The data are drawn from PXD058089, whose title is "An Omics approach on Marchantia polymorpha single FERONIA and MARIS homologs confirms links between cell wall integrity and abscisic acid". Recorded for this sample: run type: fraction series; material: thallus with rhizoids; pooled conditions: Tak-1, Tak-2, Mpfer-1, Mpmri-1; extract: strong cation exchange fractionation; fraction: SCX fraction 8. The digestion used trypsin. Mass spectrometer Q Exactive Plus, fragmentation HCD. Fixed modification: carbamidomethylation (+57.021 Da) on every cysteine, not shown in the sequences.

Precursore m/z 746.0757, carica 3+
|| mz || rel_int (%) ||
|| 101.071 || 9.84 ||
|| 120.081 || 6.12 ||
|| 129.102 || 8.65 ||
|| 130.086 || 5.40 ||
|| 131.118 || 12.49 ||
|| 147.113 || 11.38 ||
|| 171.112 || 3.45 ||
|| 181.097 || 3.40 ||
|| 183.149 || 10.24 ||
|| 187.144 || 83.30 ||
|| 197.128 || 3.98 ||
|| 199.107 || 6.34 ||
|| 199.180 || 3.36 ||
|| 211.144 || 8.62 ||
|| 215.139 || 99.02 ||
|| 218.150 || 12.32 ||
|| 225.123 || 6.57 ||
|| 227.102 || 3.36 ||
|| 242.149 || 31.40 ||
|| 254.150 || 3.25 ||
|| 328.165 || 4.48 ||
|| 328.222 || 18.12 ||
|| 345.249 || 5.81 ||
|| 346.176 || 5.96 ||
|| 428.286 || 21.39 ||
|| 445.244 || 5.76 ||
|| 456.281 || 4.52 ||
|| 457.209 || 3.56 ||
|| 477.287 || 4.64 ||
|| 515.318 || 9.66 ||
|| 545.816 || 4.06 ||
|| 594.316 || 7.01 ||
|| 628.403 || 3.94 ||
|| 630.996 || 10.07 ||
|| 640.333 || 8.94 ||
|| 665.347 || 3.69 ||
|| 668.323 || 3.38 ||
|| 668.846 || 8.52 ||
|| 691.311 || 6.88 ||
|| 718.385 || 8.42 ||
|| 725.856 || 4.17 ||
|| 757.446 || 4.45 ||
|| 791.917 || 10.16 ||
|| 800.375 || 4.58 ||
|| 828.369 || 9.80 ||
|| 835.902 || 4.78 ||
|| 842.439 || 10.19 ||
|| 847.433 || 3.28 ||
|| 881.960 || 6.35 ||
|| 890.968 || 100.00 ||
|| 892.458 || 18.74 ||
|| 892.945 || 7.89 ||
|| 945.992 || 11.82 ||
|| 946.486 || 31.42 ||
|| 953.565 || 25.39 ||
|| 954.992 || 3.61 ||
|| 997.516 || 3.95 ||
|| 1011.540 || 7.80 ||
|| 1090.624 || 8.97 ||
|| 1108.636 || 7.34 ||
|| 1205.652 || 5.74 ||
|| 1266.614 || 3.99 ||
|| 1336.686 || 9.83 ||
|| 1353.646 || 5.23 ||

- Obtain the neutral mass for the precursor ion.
  Subtract 1.00728 from the m/z and multiply the result by 3: 2235.205 Da.

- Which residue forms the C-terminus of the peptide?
  K, lysine.

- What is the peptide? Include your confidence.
  TLIQPTFVMDHPVEISPLAK (prob. 0.99)

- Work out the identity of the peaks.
  101.071 imm(Q); 120.081 imm(F); 129.102 y1-H2O+; 130.086 y1-NH3+; 147.113 y1+; 171.112 internal PT-CO; 181.097 internal PT-H2O; 183.149 internal PL-CO; 187.144 a2+; 197.128 b2-H2O+; 199.107 internal PT; 211.144 internal PL; 215.139 b2+; 218.150 y2+; 242.149 internal IQ; 328.165 internal PTF-H2O; 328.222 b3+; 346.176 internal PTF; 428.286 y4+; 445.244 internal PTFV; 456.281 b4+; 477.287 y9++; 515.318 y5+; 545.816 y10++; 628.403 y6+; 668.846 y12++; 691.311 internal PTFVMD; 718.385 y13++; 757.446 y7+; 791.917 y14++; 842.439 y15++; 881.960 y16-H2O++; 890.968 y16++; 945.992 y17-H2O++; 946.486 y17-NH3++; 953.565 y9+; 954.992 y17++; 1011.540 y18++; 1090.624 y10+; 1205.652 y11+; 1266.614 b11-NH3+; 1336.686 y12+

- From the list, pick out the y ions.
  y1, y2, y4, y5, y6, y7, y9, y10, y11, y12, y13, y14, y15, y16, y17 and y18.